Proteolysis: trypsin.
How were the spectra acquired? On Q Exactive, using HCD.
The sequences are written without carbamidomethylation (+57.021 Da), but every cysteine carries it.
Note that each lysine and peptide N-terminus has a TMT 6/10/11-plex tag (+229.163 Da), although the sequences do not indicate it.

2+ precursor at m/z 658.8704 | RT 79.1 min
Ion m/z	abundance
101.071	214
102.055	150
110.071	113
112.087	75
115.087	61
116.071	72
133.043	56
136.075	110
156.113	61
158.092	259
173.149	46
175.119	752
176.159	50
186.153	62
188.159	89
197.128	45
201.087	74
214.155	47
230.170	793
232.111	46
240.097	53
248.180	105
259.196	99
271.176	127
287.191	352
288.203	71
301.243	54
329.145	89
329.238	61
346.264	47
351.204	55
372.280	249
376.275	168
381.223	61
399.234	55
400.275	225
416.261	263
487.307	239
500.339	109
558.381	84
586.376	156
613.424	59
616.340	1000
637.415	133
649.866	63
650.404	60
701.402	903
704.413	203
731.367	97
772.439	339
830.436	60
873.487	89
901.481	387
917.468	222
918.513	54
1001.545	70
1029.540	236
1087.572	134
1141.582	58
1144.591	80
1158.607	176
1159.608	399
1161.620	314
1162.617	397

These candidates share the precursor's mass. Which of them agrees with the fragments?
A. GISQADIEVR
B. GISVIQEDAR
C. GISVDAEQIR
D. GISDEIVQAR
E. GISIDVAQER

C

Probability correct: 0.99
Matched peaks:
m/z 175.12: y(1)
m/z 288.20: y(2)
m/z 416.26: y(3)
m/z 616.34: y(5)
m/z 731.37: y(6)
m/z 830.44: y(7)
m/z 917.47: y(8)
m/z 287.19: b(1)
m/z 400.28: b(2)
m/z 487.31: b(3)
m/z 586.38: b(4)
m/z 701.40: b(5)
m/z 772.44: b(6)
m/z 901.48: b(7)
m/z 1029.54: b(8)
m/z 158.09: y(1)-NH3
m/z 271.18: y(2)-NH3
m/z 399.23: y(3)-NH3
m/z 259.20: a(1)
m/z 372.28: a(2)
m/z 558.38: a(4)
m/z 873.49: a(7)
m/z 1001.55: a(8)
m/z 649.87: parent-H2O 2+
m/z 201.09: AE internal
m/z 329.15: AEQ internal
m/z 101.07: Q immonium
m/z 102.06: E immonium
m/z 112.09: R-NH3 immonium
m/z 230.17: intact tag